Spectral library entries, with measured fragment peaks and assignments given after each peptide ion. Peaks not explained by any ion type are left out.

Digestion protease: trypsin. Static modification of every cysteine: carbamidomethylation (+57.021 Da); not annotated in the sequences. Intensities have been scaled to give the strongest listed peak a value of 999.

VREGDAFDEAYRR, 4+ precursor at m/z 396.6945
(112.087 : 80) imm(R-NH3);(120.081 : 999) b2-NH3²⁺;
(136.075 : 72) imm(Y);(157.109 : 15) y1-H2O;
(158.092 : 18) y1-NH3;(175.119 : 245) y1;
(217.081 : 96) internal DE-CO;(235.107 : 56) internal AY;
(239.150 : 169) b2-NH3;(245.076 : 86) internal DE;
(256.176 : 71) b2;(263.102 : 64) internal FD;
(314.193 : 55) y2-NH3;(343.171 : 12) y8³⁺;
(347.685 : 19) y5²⁺;(385.217 : 14) b3;
(392.142 : 11) internal FDE;(405.198 : 54) y6²⁺;
(442.240 : 97) b4;(458.197 : 96) internal REGD;
(477.257 : 106) y3-NH3;(478.732 : 14) y7²⁺;
(539.256 : 60) b5-H2O;(548.295 : 100) y4-NH3;
(557.268 : 589) b5;(565.320 : 14) y4;
(600.310 : 18) a6;(610.296 : 61) b6-H2O;
(628.305 : 217) b6;(677.334 : 55) y5-NH3;
(792.361 : 57) y6-NH3
Confidence in the match: 0.99

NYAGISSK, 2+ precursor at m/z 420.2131
(86.097 : 34) imm(L/I);(87.056 : 29) a1;
(130.086 : 28) y1-NH3;(201.121 : 15) internal IS;
(250.115 : 598) a2;(261.083 : 39) b2-NH3;
(278.113 : 184) b2;(303.169 : 19) y3-H2O;
(321.173 : 203) y3;(332.125 : 23) b3-NH3;
(349.150 : 38) b3;(389.149 : 15) b4-NH3;
(411.214 : 17) precursor-H2O²⁺;(411.704 : 51) precursor-NH3²⁺;
(434.256 : 60) y4;(491.282 : 546) y5;
(544.306 : 34) y6-H2O;(562.321 : 999) y6;
(725.389 : 40) y7
Confidence in the match: 0.99

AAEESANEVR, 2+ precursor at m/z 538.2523
(115.085 : 312) a2;(143.081 : 250) b2;
(257.161 : 381) y2-NH3;(274.182 : 377) y2;
(403.235 : 250) y3;(500.246 : 251) y4-NH3;
(588.300 : 614) y5;(675.352 : 943) y6;
(804.374 : 999) y7;(915.426 : 127) y8-H2O;
(933.424 : 596) y8
Confidence in the match: 0.99